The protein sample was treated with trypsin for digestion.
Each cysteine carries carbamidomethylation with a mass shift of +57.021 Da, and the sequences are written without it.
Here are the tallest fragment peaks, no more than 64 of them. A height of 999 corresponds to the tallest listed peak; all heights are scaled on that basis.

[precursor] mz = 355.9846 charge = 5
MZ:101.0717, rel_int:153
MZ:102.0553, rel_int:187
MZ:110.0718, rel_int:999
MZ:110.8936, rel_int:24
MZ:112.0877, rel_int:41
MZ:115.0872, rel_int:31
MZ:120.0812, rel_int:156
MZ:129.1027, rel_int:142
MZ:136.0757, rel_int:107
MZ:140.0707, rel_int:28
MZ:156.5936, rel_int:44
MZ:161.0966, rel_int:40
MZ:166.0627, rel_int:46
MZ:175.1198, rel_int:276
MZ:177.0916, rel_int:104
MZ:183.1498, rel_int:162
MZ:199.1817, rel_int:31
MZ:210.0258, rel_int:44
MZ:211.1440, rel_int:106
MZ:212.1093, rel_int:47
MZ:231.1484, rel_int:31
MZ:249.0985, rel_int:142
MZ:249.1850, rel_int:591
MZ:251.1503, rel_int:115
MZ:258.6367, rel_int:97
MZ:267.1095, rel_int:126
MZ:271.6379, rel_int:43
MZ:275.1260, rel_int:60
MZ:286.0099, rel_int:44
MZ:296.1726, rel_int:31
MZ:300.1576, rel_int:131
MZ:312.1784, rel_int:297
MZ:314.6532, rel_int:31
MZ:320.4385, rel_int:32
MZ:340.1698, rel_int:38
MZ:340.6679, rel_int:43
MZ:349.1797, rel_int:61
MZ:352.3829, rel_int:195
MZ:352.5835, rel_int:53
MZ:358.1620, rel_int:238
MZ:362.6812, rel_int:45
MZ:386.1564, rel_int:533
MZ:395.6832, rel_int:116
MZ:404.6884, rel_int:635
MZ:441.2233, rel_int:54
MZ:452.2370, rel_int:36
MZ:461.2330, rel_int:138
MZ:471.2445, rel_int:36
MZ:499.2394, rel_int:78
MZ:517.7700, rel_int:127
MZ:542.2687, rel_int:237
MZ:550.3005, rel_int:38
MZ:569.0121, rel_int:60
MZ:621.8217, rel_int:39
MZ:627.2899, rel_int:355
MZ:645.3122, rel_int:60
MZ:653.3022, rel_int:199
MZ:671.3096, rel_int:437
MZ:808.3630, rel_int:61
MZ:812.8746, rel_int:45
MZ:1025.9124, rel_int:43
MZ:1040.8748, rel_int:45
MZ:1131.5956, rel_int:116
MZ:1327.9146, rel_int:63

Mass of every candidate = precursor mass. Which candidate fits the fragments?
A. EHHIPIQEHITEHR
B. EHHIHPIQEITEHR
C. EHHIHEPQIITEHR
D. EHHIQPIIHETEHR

D
The b and y ion matches total 8 for A, 7 for B, 7 for C and 14 for D.

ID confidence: firm, 99%
Fragment assignments: [(101.0717, "immonium Q"), (102.0553, "a1"), (110.0718, "immonium H"), (112.0877, "immonium R-NH3"), (156.5936, "y2^2"), (175.1198, "y1"), (183.1498, "PI-CO internal"), (211.1440, "PI internal"), (212.1093, "y3-H2O^2"), (249.0985, "b2-H2O"), (251.1503, "HI internal"), (267.1095, "b2"), (271.6379, "y4^2"), (275.1260, "HH internal"), (312.1784, "y2"), (352.3829, "precursor-H2O^5"), (352.5835, "precursor-NH3^5"), (362.6812, "b6-H2O^2"), (386.1564, "b3-H2O"), (395.6832, "y6-H2O^2"), (404.6884, "y6^2"), (441.2233, "y3"), (461.2330, "y7^2"), (499.2394, "b4-H2O"), (517.7700, "y8^2"), (542.2687, "y4"), (621.8217, "y10-NH3^2"), (627.2899, "b5-H2O"), (645.3122, "b5"), (653.3022, "y5-H2O"), (671.3096, "y5"), (808.3630, "y6"), (1131.5956, "y9")]